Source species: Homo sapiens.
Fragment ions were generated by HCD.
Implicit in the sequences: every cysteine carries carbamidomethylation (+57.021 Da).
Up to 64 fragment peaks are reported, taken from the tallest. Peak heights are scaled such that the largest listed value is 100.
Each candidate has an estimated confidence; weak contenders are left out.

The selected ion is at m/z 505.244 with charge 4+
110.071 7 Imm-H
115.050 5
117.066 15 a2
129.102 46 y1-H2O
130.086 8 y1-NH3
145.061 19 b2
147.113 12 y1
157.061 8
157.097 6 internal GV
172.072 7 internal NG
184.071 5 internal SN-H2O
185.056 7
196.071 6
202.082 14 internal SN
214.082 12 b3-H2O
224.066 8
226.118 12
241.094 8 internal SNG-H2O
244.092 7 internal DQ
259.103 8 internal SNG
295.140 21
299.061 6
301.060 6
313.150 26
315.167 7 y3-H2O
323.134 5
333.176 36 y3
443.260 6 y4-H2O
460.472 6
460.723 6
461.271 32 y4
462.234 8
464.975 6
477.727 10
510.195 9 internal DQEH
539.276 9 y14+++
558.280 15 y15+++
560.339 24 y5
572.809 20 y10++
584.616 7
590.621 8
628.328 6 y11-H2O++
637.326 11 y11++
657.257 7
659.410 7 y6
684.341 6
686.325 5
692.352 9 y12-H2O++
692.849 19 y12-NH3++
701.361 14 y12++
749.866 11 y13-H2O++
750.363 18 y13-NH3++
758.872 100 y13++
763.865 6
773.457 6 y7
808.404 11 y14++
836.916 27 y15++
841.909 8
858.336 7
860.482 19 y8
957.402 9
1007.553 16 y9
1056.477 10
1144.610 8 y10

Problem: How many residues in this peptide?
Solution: Residues: 19.

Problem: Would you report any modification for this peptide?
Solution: No reportable modification.

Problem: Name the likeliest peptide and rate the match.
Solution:
* GSSNGVDQEHFSNVVKGEK (0.99)

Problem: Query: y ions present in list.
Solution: y1, y3, y4, y5, y6, y7, y8, y9, y10, y11, y12, y13, y14 and y15.

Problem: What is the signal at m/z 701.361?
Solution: m/z 701.361 is labelled y12++, which refers to the last 12 residues (QEHFSNVVKGEK), charge 2+.

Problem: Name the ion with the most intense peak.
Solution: The peak at m/z 758.872 belongs to y13++, i.e. the last 13 residues (DQEHFSNVVKGEK), charge 2+.